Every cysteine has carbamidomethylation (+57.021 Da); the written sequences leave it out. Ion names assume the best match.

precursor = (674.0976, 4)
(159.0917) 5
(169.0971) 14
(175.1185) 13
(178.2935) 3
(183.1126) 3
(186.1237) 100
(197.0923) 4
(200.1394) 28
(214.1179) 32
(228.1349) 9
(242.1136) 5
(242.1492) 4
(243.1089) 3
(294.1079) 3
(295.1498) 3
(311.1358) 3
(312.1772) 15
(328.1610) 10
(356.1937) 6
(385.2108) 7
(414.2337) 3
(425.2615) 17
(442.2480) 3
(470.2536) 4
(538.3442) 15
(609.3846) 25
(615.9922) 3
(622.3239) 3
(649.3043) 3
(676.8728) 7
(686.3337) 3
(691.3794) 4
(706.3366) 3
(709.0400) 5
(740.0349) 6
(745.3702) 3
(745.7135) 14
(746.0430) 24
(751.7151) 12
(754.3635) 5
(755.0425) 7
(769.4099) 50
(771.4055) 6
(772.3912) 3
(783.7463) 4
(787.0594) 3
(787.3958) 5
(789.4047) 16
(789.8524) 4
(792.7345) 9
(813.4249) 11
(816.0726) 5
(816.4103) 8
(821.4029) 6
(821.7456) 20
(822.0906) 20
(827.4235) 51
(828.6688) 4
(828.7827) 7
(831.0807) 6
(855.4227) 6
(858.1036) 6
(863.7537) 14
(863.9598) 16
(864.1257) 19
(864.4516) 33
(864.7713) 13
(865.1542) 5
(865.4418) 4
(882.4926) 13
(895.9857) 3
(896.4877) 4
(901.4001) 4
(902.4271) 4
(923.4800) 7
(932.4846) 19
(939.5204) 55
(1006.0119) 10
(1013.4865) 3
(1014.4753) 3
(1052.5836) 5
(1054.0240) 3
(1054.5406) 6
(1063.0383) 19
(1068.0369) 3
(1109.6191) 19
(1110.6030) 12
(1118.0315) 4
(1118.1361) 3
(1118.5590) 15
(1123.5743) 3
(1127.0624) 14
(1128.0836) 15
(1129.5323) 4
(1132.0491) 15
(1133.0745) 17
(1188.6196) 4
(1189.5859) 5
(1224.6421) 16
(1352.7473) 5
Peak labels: [(175.1185, "y1"), (312.1772, "y2"), (425.2615, "y3"), (538.3442, "y4"), (609.3846, "y5"), (769.4099, "y6"), (385.2108, "y6^2+"), (882.4926, "y7"), (939.5204, "y8"), (1052.5836, "y9"), (1109.6191, "y10"), (1224.6421, "y11"), (1352.7473, "y12"), (676.8728, "y12^2+"), (813.4249, "y14^2+"), (863.9598, "y15^2+"), (932.4846, "y16^2+"), (1006.0119, "y17^2+"), (1063.0383, "y18^2+"), (709.0400, "y18^3+"), (1127.0624, "y19^2+"), (751.7151, "y19^3+"), (789.4047, "y20^3+"), (827.4235, "y21^3+"), (214.1179, "b2"), (328.1610, "b3"), (821.4029, "b14^2+"), (295.1498, "y2-17"), (923.4800, "y16-18^2+"), (1054.0240, "y18-18^2+"), (1054.5406, "y18-17^2+"), (1118.5590, "y19-17^2+"), (197.0923, "b2-17"), (311.1358, "b3-17"), (186.1237, "a2"), (200.1394, "int NI-28"), (228.1349, "int NI"), (242.1492, "int IQ"), (243.1089, "int QN"), (356.1937, "int NIQ"), (414.2337, "int KDGL"), (159.0917, "imm. W")]
Leading candidate: NVNIQNFHTSWKDGLGLCALIHR
Conf.: 99%
Mods: only the fixed ones
Formula: C119H185N37O33S
Calculated mass: 2692.3656 Da
Mass error: -1.6 ppm
Species: Mus musculus
Order taken from the database: N1-V2, S10-W11

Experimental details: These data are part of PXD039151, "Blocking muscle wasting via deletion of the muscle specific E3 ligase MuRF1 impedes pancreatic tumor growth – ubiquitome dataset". Species sampled: Mus musculus. Recorded for this sample: material: tibialis anterior muscle (pooled); extract: diGly (K-ε-GG) ubiquitin remnant peptide enrichment. Protease used: trypsin. The measurements used Orbitrap Fusion Lumos as the mass spectrometer and HCD for fragmentation.